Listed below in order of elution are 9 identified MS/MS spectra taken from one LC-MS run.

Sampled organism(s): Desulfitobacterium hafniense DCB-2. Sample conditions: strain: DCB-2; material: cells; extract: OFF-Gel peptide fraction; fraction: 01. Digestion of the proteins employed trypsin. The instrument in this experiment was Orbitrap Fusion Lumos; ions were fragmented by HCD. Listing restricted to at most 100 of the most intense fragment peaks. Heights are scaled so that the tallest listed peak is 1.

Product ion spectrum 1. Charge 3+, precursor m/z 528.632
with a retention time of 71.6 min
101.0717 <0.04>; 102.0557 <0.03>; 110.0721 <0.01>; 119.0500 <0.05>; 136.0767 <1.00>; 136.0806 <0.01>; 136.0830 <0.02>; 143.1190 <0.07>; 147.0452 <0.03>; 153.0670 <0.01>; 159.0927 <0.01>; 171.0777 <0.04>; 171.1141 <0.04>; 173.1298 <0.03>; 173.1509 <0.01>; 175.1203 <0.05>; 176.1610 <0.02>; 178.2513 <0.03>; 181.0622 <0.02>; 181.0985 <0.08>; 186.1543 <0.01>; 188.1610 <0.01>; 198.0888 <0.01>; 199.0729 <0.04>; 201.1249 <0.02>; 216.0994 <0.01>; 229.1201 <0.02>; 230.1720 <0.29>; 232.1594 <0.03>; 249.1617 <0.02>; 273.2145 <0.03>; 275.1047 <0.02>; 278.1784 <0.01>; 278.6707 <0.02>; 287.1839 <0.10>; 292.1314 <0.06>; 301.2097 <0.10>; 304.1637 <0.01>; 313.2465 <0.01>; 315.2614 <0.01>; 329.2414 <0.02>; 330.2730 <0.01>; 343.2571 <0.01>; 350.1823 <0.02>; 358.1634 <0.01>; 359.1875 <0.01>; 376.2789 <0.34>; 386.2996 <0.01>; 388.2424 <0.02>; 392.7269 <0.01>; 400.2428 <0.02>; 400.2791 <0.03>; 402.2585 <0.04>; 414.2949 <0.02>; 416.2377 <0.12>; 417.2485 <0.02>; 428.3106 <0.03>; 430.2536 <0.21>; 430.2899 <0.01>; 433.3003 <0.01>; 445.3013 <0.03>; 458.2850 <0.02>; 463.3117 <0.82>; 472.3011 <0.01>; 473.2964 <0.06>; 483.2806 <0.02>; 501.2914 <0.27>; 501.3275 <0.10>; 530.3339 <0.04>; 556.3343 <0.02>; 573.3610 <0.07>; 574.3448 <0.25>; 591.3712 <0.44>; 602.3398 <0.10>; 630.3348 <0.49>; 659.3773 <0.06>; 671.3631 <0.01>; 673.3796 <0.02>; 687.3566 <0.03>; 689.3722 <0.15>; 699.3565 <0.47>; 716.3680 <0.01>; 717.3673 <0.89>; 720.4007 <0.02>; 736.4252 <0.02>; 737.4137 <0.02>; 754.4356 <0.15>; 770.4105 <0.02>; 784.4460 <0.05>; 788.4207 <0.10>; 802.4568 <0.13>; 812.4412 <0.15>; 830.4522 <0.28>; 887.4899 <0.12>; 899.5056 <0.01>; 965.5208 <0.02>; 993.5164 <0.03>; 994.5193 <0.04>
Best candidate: [TMT6plex]-AEAESLYQSK[TMT6plex] (99%)
Modifications: a TMT 6/10/11-plex tag on the N-terminus and a TMT 6/10/11-plex tag on K10
Assigned peaks:
376.2789 → y1
463.3117 → y2
232.1594 → y2^2
591.3712 → y3
754.4356 → y4
301.2097 → b1
430.2536 → b2
501.2914 → b3
630.3348 → b4
717.3673 → b5
830.4522 → b6
993.5164 → b7
445.3013 → y2-H2O
573.3610 → y3-H2O
574.3448 → y3-NH3
287.1839 → y3-H2O^2
736.4252 → y4-H2O
737.4137 → y4-NH3
483.2806 → b3-H2O
699.3565 → b5-H2O
812.4412 → b6-H2O
273.2145 → a1
402.2585 → a2
473.2964 → a3
602.3398 → a4
689.3722 → a5
802.4568 → a6
965.5208 → a7
173.1298 → internal SL-CO
198.0888 → internal QS-H2O
201.1249 → internal SL
216.0994 → internal QS
292.1314 → internal YQ
101.0717 → imm Q
102.0557 → imm E
136.0767 → imm Y
230.1720 → cleaved tag
994.5193 → b7 13C

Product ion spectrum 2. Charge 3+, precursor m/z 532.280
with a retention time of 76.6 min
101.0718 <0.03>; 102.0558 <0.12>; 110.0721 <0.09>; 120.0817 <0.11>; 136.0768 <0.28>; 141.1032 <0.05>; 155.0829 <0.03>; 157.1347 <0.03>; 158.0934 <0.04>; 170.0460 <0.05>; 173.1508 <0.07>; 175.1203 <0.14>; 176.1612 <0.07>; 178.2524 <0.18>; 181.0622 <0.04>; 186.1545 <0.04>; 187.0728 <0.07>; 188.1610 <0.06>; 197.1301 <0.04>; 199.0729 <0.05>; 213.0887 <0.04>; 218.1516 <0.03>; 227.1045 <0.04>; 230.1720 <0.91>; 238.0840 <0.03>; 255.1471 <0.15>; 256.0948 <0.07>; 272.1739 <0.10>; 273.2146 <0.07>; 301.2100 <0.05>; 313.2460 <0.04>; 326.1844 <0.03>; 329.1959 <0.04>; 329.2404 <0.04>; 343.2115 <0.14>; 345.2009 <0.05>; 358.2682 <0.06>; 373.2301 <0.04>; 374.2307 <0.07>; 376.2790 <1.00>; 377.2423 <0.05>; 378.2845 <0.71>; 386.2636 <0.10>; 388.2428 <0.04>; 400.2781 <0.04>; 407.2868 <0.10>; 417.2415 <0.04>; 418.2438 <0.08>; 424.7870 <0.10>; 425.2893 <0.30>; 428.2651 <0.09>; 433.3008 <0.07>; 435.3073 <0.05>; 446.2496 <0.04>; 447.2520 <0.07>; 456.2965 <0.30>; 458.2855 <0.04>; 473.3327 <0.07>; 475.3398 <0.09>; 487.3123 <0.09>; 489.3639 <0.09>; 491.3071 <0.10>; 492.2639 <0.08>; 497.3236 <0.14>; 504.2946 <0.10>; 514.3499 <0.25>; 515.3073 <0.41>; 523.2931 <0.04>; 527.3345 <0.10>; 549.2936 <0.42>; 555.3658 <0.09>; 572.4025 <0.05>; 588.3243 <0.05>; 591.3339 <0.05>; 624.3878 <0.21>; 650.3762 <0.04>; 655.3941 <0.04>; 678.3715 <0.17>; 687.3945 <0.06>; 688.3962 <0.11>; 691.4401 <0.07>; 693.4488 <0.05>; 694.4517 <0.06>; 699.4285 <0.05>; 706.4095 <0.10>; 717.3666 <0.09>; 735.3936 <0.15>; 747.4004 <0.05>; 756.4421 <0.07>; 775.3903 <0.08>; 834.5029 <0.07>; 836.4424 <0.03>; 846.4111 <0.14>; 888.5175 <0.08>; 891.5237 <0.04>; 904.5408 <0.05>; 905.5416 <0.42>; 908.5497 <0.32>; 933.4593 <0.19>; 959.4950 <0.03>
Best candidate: [TMT6plex]-FGDPETQVVM[Oxidation]AR (90%)
Modifications: a TMT 6/10/11-plex tag on the N-terminus and oxidation on M10
Assigned peaks:
175.1203 → y1
492.2639 → y4
591.3339 → y5
377.2423 → b1
549.2936 → b3
775.3903 → b5
158.0934 → y1-NH3
329.1959 → y3-CH4SO
428.2651 → y4-CH4SO
527.3345 → y5-CH4SO
655.3941 → y6-CH4SO
756.4421 → y7-CH4SO
101.0718 → imm Q
102.0558 → imm E
120.0817 → imm F
230.1720 → cleaved tag

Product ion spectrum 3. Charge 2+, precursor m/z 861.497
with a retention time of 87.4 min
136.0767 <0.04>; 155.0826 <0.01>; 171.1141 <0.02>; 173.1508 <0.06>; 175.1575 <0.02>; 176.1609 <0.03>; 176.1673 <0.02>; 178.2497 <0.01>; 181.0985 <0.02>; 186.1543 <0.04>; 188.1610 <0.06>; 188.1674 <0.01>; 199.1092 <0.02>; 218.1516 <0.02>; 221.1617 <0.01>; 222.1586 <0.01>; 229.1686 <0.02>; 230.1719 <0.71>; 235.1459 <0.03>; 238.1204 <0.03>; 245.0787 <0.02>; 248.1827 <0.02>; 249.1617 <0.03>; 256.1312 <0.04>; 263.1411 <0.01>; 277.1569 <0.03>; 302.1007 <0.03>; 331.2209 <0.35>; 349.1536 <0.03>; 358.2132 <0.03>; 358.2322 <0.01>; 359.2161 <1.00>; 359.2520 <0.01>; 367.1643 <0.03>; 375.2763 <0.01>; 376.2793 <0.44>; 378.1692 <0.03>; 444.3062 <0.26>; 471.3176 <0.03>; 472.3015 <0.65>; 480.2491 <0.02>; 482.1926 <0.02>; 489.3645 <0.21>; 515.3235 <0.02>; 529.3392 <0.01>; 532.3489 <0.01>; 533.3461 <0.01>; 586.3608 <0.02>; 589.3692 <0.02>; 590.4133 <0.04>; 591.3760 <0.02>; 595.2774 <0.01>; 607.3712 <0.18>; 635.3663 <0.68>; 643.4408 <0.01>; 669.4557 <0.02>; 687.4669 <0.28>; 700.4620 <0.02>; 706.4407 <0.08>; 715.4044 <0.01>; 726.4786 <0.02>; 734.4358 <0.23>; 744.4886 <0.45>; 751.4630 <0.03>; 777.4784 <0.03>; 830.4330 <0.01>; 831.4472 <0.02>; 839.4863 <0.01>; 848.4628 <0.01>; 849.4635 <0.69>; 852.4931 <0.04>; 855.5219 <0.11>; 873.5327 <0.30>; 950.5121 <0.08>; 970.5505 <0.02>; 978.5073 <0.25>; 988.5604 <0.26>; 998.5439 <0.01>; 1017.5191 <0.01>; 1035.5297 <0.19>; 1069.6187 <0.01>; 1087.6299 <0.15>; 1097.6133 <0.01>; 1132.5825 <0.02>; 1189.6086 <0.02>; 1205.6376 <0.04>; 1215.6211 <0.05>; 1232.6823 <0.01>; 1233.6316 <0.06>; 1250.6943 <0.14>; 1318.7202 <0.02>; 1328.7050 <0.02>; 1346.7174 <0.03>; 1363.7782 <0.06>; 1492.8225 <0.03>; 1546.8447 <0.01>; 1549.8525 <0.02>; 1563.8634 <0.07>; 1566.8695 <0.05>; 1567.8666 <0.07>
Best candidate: [TMT6plex]-EIYVDEGPTLK[TMT6plex] (99%)
Modifications: a TMT 6/10/11-plex tag on the N-terminus and a TMT 6/10/11-plex tag on K11
Assigned peaks:
376.2793 → y1
489.3645 → y2
590.4133 → y3
687.4669 → y4
744.4886 → y5
873.5327 → y6
988.5604 → y7
1087.6299 → y8
1250.6943 → y9
1363.7782 → y10
359.2161 → b1
472.3015 → b2
635.3663 → b3
734.4358 → b4
849.4635 → b5
978.5073 → b6
1035.5297 → b7
1132.5825 → b8
1233.6316 → b9
1346.7174 → b10
359.2520 → y1-NH3
669.4557 → y4-H2O
726.4786 → y5-H2O
855.5219 → y6-H2O
970.5505 → y7-H2O
1069.6187 → y8-H2O
1232.6823 → y9-H2O
831.4472 → b5-H2O
1017.5191 → b7-H2O
1215.6211 → b9-H2O
1328.7050 → b10-H2O
331.2209 → a1
444.3062 → a2
607.3712 → a3
706.4407 → a4
950.5121 → a6
1205.6376 → a9
1318.7202 → a10
852.4931 → p-H2O^2
155.0826 → internal GP
171.1141 → internal PT-CO
181.0985 → internal PT-H2O
199.1092 → internal PT
235.1459 → internal YV-CO
238.1204 → internal GPT-H2O
245.0787 → internal DE
249.1617 → internal IY-CO
256.1312 → internal GPT
263.1411 → internal YV
277.1569 → internal IY
302.1007 → internal DEG
378.1692 → internal YVD
136.0767 → imm Y
230.1719 → cleaved tag

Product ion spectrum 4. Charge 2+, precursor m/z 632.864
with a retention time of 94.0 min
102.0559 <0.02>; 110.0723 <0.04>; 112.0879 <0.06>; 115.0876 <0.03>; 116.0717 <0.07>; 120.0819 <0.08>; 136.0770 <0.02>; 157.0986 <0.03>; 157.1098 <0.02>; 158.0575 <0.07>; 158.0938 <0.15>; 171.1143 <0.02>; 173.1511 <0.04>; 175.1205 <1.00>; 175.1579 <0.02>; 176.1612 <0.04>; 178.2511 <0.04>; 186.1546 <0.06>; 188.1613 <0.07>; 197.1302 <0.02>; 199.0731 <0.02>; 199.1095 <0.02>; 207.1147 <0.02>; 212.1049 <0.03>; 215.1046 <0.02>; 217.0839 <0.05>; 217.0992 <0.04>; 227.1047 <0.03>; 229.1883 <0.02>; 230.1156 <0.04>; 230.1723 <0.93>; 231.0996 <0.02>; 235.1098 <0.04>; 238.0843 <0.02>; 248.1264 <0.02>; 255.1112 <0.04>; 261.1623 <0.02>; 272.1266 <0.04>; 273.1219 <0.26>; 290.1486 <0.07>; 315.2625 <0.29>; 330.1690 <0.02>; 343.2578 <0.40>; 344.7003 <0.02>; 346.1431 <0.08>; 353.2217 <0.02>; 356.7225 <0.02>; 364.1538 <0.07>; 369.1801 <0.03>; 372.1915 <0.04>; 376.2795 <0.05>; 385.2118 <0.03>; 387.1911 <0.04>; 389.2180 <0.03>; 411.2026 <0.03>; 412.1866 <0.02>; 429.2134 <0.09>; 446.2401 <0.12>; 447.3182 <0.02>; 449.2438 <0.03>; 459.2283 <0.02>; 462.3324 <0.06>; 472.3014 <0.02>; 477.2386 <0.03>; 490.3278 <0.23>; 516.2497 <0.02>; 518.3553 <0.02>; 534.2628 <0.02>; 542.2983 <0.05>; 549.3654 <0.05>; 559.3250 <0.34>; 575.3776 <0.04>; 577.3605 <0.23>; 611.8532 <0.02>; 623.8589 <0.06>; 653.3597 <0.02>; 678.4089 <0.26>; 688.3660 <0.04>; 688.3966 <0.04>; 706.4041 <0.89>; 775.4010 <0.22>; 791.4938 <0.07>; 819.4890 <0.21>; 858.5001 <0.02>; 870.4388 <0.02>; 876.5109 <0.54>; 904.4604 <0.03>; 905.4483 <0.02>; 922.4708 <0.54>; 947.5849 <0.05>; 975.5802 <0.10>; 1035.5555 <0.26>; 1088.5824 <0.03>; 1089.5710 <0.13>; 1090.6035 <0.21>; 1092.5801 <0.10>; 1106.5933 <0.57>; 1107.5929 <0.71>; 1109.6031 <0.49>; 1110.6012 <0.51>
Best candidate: [TMT6plex]-LFSEIGVDR (99%)
Modifications: a TMT 6/10/11-plex tag on the N-terminus
Assigned peaks:
175.1205 → y1
290.1486 → y2
389.2180 → y3
446.2401 → y4
559.3250 → y5
688.3660 → y6
775.4010 → y7
922.4708 → y8
343.2578 → b1
490.3278 → b2
577.3605 → b3
706.4041 → b4
819.4890 → b5
876.5109 → b6
975.5802 → b7
1090.6035 → b8
157.1098 → y1-H2O
158.0938 → y1-NH3
273.1219 → y2-NH3
372.1915 → y3-NH3
429.2134 → y4-NH3
542.2983 → y5-NH3
904.4604 → y8-H2O
905.4483 → y8-NH3
688.3966 → b4-H2O
858.5001 → b6-H2O
315.2625 → a1
462.3324 → a2
549.3654 → a3
678.4089 → a4
791.4938 → a5
947.5849 → a7
623.8589 → p-H2O^2
157.0986 → internal GV
171.1143 → internal IG
199.0731 → internal SE-H2O
207.1147 → internal FS-CO
215.1046 → internal VD
217.0839 → internal SE
217.0992 → internal FS-H2O
235.1098 → internal FS
272.1266 → internal GVD
330.1690 → internal SEI
346.1431 → internal FSE-H2O
364.1538 → internal FSE
385.2118 → internal IGVD
387.1911 → internal SEIG
477.2386 → internal FSEI
102.0559 → imm E
112.0879 → imm R-NH3
120.0819 → imm F
230.1723 → cleaved tag

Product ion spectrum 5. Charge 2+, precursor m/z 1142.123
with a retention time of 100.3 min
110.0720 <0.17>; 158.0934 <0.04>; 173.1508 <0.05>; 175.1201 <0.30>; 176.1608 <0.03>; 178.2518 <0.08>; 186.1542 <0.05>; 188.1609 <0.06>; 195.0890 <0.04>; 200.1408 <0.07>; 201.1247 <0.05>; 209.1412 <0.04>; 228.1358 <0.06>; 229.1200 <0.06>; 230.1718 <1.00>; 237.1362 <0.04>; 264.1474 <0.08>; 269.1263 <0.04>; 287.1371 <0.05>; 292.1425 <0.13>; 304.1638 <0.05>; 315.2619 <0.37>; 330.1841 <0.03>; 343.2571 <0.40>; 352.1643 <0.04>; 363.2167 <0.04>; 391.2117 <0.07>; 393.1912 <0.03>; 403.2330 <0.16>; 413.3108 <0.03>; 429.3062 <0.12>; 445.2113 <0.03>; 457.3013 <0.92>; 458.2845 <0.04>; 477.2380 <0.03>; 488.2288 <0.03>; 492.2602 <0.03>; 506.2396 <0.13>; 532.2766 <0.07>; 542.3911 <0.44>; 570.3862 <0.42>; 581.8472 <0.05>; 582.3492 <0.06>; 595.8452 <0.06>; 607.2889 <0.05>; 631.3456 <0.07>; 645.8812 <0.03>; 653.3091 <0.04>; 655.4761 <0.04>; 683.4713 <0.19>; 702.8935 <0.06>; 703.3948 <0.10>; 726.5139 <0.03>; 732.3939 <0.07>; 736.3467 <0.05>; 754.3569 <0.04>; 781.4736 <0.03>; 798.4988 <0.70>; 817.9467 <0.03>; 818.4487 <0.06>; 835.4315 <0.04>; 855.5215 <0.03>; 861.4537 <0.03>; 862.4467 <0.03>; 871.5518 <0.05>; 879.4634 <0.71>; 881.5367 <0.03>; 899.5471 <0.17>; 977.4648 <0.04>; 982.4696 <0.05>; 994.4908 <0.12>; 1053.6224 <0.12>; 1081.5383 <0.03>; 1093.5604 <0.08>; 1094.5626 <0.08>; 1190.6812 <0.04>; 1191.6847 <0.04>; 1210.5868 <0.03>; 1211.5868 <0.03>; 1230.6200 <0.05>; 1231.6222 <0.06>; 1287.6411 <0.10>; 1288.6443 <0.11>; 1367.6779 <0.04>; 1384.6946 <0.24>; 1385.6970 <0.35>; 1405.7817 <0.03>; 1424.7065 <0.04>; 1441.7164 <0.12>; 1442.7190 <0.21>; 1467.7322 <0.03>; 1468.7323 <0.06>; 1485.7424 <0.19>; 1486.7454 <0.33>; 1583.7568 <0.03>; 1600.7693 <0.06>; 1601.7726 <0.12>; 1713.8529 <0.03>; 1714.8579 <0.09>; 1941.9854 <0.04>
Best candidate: [TMT6plex]-INIIDTPGHVDFTVEVER (99%)
Modifications: a TMT 6/10/11-plex tag on the N-terminus
Assigned peaks:
175.1201 → y1
304.1638 → y2
403.2330 → y3
532.2766 → y4
631.3456 → y5
732.3939 → y6
879.4634 → y7
994.4908 → y8
1093.5604 → y9
1230.6200 → y10
1287.6411 → y11
1384.6946 → y12
1485.7424 → y13
1600.7693 → y14
1713.8529 → y15
343.2571 → b1
457.3013 → b2
570.3862 → b3
683.4713 → b4
798.4988 → b5
899.5471 → b6
1053.6224 → b8
1190.6812 → b9
595.8452 → b9^2
702.8935 → b11^2
158.0934 → y1-NH3
287.1371 → y2-NH3
861.4537 → y7-H2O
977.4648 → y8-NH3
1367.6779 → y12-NH3
1467.7322 → y13-H2O
1583.7568 → y14-NH3
781.4736 → b5-NH3
881.5367 → b6-H2O
817.9467 → b13-H2O^2
315.2619 → a1
429.3062 → a2
542.3911 → a3
655.4761 → a4
871.5518 → a6
195.0890 → internal GH
200.1408 → internal NI-CO
201.1247 → internal TV
209.1412 → internal HV-CO
228.1358 → internal NI
229.1200 → internal ID
237.1362 → internal HV
292.1425 → internal PGH
352.1643 → internal HVD
391.2117 → internal PGHV
393.1912 → internal TPGH
477.2380 → internal FTVE
506.2396 → internal PGHVD
653.3091 → internal PGHVDF
110.0720 → imm H
230.1718 → cleaved tag
703.3948 → b11^2 13C
1094.5626 → y9 13C
1191.6847 → b9 13C
1231.6222 → y10 13C
1288.6443 → y11 13C
1385.6970 → y12 13C
1486.7454 → y13 13C

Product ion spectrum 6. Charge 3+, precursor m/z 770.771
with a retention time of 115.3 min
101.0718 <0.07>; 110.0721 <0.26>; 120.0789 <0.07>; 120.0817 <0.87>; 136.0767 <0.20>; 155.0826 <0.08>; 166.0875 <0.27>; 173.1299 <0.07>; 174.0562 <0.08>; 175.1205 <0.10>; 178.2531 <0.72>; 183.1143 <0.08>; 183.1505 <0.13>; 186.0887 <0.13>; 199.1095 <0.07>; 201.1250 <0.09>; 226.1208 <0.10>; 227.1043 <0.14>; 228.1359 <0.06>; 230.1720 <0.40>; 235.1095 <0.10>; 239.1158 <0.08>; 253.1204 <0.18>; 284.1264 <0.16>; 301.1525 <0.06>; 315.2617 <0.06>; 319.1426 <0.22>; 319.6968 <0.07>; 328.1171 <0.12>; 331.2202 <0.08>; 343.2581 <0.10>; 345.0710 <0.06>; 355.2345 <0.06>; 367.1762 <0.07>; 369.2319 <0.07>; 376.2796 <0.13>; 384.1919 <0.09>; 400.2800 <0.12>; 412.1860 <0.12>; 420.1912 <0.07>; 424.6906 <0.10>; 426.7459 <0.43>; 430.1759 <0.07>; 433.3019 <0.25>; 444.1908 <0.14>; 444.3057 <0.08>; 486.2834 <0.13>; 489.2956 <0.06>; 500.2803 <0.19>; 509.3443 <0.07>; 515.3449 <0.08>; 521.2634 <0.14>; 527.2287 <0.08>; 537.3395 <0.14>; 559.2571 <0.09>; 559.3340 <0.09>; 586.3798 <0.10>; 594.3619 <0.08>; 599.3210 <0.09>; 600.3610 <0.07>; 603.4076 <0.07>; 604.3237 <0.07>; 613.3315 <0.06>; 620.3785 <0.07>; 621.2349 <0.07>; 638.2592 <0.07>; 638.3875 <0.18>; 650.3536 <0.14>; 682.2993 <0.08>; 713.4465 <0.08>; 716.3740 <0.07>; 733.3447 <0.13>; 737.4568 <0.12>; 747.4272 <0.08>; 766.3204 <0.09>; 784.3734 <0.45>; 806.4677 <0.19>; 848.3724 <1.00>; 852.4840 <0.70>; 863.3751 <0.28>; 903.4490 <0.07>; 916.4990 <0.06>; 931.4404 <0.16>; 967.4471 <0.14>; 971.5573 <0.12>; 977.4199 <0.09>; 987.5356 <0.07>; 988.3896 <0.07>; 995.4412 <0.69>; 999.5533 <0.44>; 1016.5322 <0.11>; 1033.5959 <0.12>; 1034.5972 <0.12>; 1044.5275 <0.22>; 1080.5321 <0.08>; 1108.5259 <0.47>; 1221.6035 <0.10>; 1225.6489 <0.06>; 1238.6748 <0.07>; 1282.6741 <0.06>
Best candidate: [TMT6plex]-TLAAYGLGGILADDM[Oxidation]GLGK[TMT6plex] (90%)
Modifications: a TMT 6/10/11-plex tag on the N-terminus, oxidation on M15 and a TMT 6/10/11-plex tag on K19
Assigned peaks:
376.2796 → y1
433.3019 → y2
603.4076 → y4
599.3210 → y16^3
331.2202 → b1
444.3057 → b2
515.3449 → b3
586.3798 → b4
806.4677 → b6
1033.5959 → b9
916.4990 → y7-CH4SO
987.5356 → y8-CH4SO
136.0767 → imm Y
230.1720 → cleaved tag
1034.5972 → b9 13C

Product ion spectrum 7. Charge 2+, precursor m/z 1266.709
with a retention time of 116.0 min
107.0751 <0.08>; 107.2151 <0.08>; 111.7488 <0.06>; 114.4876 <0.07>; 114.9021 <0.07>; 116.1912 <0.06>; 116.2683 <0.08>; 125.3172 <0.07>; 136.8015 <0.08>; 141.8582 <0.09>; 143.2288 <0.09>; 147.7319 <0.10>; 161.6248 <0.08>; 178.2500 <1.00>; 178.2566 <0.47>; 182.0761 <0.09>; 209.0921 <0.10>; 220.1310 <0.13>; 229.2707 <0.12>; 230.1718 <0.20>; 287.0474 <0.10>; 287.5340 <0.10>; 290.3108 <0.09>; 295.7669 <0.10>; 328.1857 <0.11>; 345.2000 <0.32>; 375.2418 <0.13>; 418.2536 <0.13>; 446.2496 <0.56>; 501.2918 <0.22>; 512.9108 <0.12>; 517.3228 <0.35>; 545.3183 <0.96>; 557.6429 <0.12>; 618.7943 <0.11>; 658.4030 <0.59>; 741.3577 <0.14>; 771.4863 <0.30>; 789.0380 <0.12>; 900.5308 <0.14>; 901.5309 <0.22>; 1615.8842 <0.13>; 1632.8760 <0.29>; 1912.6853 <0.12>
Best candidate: [TMT6plex]-DTVIIEPTSGNTGIALAFVSAAR (90%)
Modifications: a TMT 6/10/11-plex tag on the N-terminus
Assigned peaks:
1632.8760 → y17
345.2000 → b1
446.2496 → b2
545.3183 → b3
658.4030 → b4
771.4863 → b5
900.5308 → b6
418.2536 → a2
517.3228 → a3
230.1718 → cleaved tag

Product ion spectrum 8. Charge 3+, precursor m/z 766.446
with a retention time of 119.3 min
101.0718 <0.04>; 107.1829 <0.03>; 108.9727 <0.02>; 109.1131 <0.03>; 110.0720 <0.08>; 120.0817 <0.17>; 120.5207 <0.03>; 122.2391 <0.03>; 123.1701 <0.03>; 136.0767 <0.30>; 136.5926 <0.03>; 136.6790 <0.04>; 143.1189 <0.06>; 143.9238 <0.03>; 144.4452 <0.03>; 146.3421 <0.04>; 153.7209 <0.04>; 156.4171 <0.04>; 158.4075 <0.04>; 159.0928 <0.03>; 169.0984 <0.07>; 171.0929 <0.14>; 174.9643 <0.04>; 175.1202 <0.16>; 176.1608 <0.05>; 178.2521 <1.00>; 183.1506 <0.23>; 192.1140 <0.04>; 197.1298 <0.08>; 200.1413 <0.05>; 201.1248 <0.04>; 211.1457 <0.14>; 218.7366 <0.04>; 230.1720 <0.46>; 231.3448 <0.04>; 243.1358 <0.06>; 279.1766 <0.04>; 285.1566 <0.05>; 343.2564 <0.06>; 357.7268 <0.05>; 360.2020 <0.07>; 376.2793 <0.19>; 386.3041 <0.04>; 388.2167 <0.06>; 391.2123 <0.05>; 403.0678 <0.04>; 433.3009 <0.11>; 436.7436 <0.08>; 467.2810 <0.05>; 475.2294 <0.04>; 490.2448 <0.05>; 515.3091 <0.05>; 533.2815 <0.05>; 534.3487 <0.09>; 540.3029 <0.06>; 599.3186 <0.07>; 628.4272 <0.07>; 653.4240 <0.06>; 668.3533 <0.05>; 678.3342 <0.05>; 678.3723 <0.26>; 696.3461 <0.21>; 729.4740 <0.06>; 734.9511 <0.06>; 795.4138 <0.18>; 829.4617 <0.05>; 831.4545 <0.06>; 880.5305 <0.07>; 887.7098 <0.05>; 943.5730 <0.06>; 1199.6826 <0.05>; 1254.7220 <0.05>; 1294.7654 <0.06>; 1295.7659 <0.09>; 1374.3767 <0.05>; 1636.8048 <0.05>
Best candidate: [TMT6plex]-ILTATVDNANILLQIDNAR (85%)
Modifications: a TMT 6/10/11-plex tag on the N-terminus
Assigned peaks:
175.1202 → y1
360.2020 → y3
475.2294 → y4
829.4617 → y7
343.2564 → b1
628.4272 → b4
729.4740 → b5
943.5730 → b7
101.0718 → imm Q
230.1720 → cleaved tag

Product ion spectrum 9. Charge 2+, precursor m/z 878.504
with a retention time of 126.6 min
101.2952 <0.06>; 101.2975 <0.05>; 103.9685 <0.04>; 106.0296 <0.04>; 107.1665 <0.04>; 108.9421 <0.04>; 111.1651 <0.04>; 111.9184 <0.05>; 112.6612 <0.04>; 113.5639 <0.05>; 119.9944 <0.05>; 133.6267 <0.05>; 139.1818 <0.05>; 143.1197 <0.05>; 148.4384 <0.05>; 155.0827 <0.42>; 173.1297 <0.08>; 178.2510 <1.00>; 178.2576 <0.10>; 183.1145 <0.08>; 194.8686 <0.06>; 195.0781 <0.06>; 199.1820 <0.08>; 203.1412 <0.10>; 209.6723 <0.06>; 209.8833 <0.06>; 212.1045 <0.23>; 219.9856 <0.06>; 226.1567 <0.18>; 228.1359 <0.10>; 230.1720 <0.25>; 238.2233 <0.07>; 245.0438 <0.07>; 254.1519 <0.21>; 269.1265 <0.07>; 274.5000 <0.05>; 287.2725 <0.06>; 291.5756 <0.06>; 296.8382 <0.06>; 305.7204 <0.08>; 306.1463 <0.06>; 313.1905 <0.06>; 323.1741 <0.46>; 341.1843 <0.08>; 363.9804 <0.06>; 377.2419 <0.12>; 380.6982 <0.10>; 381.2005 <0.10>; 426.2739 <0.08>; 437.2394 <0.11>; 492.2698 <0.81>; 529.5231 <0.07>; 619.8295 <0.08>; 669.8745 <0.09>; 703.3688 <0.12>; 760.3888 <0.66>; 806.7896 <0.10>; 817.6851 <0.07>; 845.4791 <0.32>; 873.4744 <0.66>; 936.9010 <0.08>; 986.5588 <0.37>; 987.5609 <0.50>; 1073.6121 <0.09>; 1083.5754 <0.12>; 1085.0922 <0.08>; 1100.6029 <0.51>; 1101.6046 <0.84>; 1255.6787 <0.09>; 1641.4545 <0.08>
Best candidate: [TMT6plex]-FDPNGILNPGVSLLA (95%)
Modifications: a TMT 6/10/11-plex tag on the N-terminus
Assigned peaks:
203.1412 → y2
377.2419 → b1
492.2698 → b2
703.3688 → b4
760.3888 → b5
873.4744 → b6
986.5588 → b7
1100.6029 → b8
1083.5754 → b8-NH3
845.4791 → a6
254.1519 → internal PGV
269.1265 → internal PNG
341.1843 → internal PGVS
230.1720 → cleaved tag